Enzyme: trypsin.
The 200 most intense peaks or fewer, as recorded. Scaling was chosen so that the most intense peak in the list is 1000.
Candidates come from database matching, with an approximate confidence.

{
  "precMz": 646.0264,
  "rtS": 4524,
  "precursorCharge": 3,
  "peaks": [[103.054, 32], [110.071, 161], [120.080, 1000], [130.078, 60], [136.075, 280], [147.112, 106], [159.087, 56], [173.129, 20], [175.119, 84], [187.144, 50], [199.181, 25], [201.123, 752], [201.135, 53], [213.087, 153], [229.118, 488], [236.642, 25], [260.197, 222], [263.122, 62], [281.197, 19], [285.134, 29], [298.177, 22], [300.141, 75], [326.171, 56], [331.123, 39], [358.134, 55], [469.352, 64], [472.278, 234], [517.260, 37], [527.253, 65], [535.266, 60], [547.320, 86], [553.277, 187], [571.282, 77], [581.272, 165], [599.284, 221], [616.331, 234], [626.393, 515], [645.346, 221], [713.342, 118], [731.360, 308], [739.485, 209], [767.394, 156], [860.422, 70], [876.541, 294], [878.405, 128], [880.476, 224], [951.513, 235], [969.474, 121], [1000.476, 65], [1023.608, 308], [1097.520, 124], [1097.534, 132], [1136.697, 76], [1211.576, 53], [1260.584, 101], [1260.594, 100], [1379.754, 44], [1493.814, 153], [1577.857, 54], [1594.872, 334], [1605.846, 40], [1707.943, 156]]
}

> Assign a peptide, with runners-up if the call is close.
1. DLLTNDQLFHLPQLLR | 0.99

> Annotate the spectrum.
m/z 175.119: y(1)
m/z 626.393: y(5)
m/z 739.485: y(6)
m/z 876.541: y(7)
m/z 1023.608: y(8)
m/z 1136.697: y(9)
m/z 1379.754: y(11)
m/z 1493.814: y(12)
m/z 1594.872: y(13)
m/z 1707.943: y(14)
m/z 229.118: b(2)
m/z 1577.857: y(13)-NH3
m/z 201.123: a(2)
m/z 285.134: int(FH)
m/z 331.123: int(TND)
m/z 358.134: int(NDQ)
m/z 110.071: imm H
m/z 120.080: imm F